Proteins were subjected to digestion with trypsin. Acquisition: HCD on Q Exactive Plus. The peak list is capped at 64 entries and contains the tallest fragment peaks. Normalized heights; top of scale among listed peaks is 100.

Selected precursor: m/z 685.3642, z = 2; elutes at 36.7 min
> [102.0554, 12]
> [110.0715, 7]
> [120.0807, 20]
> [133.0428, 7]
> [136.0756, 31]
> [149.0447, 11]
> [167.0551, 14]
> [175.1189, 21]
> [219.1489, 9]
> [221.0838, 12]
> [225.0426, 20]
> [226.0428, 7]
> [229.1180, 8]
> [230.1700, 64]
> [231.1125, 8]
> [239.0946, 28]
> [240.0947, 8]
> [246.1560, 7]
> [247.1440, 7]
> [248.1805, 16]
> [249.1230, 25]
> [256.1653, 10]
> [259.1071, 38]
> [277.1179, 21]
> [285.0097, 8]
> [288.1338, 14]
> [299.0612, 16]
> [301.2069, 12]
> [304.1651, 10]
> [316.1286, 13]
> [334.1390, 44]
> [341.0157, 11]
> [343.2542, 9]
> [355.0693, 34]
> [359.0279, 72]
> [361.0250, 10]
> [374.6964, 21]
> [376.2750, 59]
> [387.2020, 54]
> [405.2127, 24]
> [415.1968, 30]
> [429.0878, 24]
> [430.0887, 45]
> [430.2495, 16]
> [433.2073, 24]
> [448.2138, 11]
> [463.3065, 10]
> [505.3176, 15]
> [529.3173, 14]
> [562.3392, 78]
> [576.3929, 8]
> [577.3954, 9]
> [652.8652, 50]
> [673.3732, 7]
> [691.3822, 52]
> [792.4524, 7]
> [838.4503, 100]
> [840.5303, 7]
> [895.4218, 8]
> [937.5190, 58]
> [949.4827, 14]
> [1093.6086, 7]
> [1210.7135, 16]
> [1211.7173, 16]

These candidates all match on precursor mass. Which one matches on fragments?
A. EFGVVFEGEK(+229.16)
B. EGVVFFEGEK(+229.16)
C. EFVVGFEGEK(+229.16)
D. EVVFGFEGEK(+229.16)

EFGVVFEGEK(+229.16), labeled A. b and y ions matched: 10 for A, 5 for B, 7 for C and 6 for D.

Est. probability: 99%
Fragment ions:
* 102.06 = a1
* 120.08 = imm. F
* 219.15 = int VF-CO
* 230.17 = tag ion
* 247.14 = int VF
* 249.12 = a2
* 256.17 = int GVV
* 259.11 = b2-H2O
* 277.12 = b2
* 304.17 = int FGV
* 316.13 = b3-H2O
* 334.14 = b3
* 376.28 = y1
* 405.21 = a4
* 415.20 = b4-H2O
* 433.21 = b4
* 505.32 = y2
* 562.34 = y3
* 673.37 = y4-H2O
* 691.38 = y4
* 838.45 = y5
* 937.52 = y6
* 1093.61 = y8